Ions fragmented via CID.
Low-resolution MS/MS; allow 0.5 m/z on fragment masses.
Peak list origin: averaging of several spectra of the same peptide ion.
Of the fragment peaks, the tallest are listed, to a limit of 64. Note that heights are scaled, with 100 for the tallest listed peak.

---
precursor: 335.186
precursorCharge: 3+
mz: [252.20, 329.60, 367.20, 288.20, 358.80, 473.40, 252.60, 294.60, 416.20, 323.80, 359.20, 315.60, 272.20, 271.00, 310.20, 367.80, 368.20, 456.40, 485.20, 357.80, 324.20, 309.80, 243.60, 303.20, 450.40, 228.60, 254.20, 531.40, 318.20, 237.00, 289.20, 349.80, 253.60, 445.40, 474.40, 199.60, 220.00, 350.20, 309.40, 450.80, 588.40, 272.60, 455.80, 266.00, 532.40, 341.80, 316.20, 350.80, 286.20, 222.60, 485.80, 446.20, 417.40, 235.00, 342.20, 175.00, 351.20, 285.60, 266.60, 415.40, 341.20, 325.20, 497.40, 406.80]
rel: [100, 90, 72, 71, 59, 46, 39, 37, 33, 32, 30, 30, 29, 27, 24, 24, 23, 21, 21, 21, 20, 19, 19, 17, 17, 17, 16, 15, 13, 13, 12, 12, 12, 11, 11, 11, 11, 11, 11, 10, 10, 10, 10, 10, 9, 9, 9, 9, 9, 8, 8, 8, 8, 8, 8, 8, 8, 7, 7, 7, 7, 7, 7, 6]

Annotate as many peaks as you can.
y1 +R at 175.00, y2 +L at 288.20, y3 +Q at 416.20, y4 +G at 473.40, y6++ +PY at 367.20, y7++ +R at 445.40, b5 at 588.40, b5++ at 294.60, b6++ +Q at 358.80, b7++ +L at 415.40, b5-H2O++ at 285.60, y3 isotope at 417.40, y4 isotope at 474.40

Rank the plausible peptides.
NRPYGQLR (prob. 0.99)

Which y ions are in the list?
y1, y2, y3, y4, y6 and y7.

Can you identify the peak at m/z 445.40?
m/z 445.40 is identified as y7++, representing the last 7 residues (RPYGQLR), charge 2+.